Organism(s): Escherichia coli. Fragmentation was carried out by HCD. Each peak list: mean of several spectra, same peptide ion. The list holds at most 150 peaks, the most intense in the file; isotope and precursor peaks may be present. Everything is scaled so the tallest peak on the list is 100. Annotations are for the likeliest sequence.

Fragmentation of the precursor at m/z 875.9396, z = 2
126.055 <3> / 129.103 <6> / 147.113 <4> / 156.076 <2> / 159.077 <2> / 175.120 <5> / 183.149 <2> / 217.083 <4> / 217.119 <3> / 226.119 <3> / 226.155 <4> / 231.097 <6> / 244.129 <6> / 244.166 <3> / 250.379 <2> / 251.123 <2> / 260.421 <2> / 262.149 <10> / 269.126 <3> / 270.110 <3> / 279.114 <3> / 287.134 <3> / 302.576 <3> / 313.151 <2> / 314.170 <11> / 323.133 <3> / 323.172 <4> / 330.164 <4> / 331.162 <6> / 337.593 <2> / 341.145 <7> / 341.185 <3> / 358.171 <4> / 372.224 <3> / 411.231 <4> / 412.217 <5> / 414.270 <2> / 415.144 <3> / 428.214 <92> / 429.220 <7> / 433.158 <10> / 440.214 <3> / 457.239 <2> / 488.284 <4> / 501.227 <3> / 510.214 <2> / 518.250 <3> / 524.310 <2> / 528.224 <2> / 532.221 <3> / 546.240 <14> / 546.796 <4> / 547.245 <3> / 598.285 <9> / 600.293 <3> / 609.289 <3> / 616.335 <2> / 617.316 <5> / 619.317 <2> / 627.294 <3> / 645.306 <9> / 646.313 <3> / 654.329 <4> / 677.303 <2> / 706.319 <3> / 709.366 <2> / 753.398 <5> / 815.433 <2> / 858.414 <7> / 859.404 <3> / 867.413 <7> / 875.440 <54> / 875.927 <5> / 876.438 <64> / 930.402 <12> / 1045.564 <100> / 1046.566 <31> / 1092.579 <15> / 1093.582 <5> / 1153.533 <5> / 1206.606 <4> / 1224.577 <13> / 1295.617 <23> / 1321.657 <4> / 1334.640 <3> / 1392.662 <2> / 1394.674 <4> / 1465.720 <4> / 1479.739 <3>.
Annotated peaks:
- y10, 1092.579
- prec-NH3(2+), 867.413
- prec(2+), 875.927
- y7, 753.398
- y1, 175.120
- y10 isotope, 1093.582
- b5-H2O, 412.217
- y12, 1321.657
- y11, 1206.606
- y6, 654.329
- y3-NH3, 358.171
- y10(2+), 546.796
- b4-H2O, 341.185
- a3, 244.166
- y14, 1479.739
- y13, 1392.662
- b2, 159.077
Best match: SAISADNPEIVAAHEAR
Probability: 90%
Modifications: none; Matched intensity: 11%; Cleavages seen: 9 of 16